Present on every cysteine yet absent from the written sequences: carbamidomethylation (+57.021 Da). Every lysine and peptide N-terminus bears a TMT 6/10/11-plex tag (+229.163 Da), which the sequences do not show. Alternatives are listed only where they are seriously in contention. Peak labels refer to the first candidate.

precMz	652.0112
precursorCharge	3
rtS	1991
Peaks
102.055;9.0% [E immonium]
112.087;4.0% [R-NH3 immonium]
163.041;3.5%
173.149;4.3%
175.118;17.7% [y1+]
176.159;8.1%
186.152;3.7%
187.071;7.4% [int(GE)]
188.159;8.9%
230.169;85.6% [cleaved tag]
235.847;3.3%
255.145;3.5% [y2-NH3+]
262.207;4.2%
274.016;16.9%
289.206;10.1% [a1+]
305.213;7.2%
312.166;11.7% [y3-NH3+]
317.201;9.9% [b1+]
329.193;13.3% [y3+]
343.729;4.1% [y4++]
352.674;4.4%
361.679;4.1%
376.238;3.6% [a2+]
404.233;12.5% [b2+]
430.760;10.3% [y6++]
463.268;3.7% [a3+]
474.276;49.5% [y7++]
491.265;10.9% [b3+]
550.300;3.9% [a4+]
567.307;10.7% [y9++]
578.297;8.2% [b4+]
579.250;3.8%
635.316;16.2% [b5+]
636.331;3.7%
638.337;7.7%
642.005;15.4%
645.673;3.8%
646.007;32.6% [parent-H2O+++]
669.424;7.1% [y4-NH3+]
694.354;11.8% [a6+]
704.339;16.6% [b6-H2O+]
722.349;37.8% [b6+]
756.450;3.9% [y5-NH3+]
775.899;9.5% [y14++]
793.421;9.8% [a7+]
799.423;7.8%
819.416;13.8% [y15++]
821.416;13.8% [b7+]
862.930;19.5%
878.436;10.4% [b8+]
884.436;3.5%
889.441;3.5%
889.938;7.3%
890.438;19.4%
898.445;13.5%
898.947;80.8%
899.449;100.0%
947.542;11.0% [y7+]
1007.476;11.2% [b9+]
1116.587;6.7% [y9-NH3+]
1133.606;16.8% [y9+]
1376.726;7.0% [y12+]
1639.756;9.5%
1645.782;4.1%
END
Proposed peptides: {"SSSSGSVGESSSKGPR": 0.99}
Elemental formula: C73[13C]8H138N22[15N]2O31
Calculated monoisotopic mass: 1953.0169 Da
Matched intensity: 59%
Protein match: Keratin, type I cytoskeletal 10 (KRT10, P13645)
Location: 568-583
Measured neutral mass: 1953.012 Da
Order taken from the database: G14-P15

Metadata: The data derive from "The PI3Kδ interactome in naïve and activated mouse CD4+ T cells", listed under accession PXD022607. Sample species: Mus musculus. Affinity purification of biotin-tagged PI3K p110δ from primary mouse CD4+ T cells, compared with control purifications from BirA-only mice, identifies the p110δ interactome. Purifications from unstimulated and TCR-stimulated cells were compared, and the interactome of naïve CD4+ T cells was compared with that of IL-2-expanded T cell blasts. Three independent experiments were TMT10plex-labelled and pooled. The sample: material: CD4+ T cell blasts; extract: streptavidin affinity purification; mixed: p110δ-AviTag vs control pull-down, unstimulated vs TCR-stimulated. Protein digestion was performed with trypsin. Recorded with HCD fragmentation (instrument: Q Exactive Plus).